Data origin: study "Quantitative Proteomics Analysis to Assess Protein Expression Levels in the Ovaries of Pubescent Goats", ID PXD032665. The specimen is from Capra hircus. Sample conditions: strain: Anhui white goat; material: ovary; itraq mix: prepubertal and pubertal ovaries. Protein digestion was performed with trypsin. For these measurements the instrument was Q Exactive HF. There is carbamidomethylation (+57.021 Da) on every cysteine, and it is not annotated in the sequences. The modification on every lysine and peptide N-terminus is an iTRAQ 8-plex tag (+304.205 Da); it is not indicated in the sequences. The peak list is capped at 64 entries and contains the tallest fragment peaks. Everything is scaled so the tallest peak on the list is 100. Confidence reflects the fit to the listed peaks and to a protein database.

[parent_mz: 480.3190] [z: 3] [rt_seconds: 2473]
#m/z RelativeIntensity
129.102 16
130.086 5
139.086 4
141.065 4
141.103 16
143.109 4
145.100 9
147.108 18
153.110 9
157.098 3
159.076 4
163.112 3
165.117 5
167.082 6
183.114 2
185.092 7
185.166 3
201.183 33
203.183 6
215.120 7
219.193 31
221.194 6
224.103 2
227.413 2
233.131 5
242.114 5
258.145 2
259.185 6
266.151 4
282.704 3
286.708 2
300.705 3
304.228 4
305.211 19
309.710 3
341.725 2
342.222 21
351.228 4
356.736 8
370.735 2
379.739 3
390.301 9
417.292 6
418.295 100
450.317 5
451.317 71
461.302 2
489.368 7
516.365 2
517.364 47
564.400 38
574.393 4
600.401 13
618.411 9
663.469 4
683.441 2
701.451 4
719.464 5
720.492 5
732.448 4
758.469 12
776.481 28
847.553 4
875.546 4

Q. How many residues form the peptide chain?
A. Peptide length = 8 residues.

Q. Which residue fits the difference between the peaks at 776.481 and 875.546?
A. The gap amounts to 99.065; the matching residue is valine (V) at residue mass 99.068.

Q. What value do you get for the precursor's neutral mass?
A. With 1.00728 as the proton mass, (m/z − 1.00728) × 3 = 1437.935 Da.

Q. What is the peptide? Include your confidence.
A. LVTTGVLK
Estimated confidence: very high, 99%
Lower-ranked matches: none in contention

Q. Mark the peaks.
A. 451.317 [y1], 564.400 [y2], 282.704 [y2 2+], 663.469 [y3], 720.492 [y4], 418.295 [b1], 517.364 [b2], 618.411 [b3], 719.464 [b4], 776.481 [b5], 875.546 [b6], 600.401 [b3-H2O], 701.451 [b4-H2O], 758.469 [b5-H2O], 390.301 [a1], 489.368 [a2], 847.553 [a6], 129.102 [internal GV-CO], 141.065 [internal TG-H2O], 157.098 [internal GV], 159.076 [internal TG], 258.145 [internal TGV], 305.211 [cleaved tag]

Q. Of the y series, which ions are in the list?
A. y1, y2, y3 and y4.

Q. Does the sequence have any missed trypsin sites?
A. Missed cleavages: none.

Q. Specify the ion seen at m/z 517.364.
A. m/z 517.364 is assigned as b2, that is, the first 2 residues (LV), charge 1+.